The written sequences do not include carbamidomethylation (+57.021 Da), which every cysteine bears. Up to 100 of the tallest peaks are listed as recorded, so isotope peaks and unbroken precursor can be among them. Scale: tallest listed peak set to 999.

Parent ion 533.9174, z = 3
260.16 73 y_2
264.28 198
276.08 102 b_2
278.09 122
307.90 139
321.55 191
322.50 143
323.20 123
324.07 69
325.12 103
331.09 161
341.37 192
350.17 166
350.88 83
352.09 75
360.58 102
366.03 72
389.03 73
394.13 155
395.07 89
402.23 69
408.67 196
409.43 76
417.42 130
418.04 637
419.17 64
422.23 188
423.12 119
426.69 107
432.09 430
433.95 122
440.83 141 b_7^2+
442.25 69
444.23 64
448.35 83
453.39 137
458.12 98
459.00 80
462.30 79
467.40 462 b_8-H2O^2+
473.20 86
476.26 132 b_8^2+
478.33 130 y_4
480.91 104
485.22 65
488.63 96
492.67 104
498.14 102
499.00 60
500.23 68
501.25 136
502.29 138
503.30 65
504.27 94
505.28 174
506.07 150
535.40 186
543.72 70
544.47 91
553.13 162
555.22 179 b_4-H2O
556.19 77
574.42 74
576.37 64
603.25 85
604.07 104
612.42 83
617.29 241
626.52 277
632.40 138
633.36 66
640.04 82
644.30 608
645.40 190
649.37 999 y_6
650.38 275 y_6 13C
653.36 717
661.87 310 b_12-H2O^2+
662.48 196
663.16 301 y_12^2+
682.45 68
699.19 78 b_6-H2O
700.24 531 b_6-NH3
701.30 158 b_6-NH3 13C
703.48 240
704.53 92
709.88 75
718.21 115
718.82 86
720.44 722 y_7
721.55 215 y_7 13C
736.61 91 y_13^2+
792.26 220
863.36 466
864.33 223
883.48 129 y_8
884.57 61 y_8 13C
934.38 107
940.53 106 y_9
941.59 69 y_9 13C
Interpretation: QFCHSGYANGFALK [99%]
Modified residues: only the fixed ones | Formula: C72H102N20O20S | Theoretical neutral mass: 1598.7300 Da | Precursor error: +0.2 ppm | Backbone bonds with an ion: 8 of 13 | Protein match: Vitelline membrane outer layer protein 1 (VMO1, P41366) | Protein positions: 44-57 | Species: Gallus gallus | Order not shown by the fragments: C3-S5, N9-G10, F11-A12, L13-K14

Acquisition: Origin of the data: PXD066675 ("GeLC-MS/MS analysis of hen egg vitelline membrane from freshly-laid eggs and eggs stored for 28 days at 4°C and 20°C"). Taxonomy: Gallus gallus. The sample: strain: Lohmann Tradition laying hens; material: egg vitelline membrane; time: 28 days storage; treatment: storage at 4 °C. Proteolysis was carried out with trypsin. Instrument = LTQ Orbitrap Velos. Low-resolution MS/MS; allow 0.5 m/z on fragment masses.